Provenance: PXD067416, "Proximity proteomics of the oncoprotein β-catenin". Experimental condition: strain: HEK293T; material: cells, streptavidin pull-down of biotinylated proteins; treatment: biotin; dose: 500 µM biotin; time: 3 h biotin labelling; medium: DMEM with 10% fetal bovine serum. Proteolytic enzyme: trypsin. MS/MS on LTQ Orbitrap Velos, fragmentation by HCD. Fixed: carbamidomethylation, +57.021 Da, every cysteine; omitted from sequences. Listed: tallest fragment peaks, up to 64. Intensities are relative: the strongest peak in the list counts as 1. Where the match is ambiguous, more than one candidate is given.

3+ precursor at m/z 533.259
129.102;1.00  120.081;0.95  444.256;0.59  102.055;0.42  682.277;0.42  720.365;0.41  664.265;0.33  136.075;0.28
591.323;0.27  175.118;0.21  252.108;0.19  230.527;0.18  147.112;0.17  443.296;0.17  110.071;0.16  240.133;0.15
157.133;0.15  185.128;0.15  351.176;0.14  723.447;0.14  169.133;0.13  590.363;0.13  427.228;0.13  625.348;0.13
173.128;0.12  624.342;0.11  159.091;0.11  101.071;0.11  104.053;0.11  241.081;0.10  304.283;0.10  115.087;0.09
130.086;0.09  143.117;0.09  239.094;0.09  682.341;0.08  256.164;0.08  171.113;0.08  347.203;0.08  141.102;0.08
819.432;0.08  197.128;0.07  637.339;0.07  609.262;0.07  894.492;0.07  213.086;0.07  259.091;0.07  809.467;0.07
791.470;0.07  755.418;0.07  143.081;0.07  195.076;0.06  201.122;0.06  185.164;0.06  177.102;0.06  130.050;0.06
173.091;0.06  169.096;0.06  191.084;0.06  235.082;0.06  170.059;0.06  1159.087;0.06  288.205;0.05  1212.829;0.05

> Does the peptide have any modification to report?
No, nothing to report.

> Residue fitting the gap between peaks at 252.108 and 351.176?
Difference 99.068, in line with valine (V) (residue mass 99.068).

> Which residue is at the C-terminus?
Arginine, R.

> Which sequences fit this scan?
#1 NHVDESPVEFPATR 99%

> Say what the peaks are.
[(120.081, "imm. F"), (444.256, "y4"), (102.055, "imm. E"), (682.277, "b6"), (720.365, "y6"), (664.265, "b6-H2O"), (591.323, "y5"), (175.118, "y1"), (252.108, "b2"), (110.071, "imm. H"), (351.176, "b3"), (427.228, "y4-NH3"), (347.203, "y3"), (819.432, "y7"), (235.082, "b2-NH3")]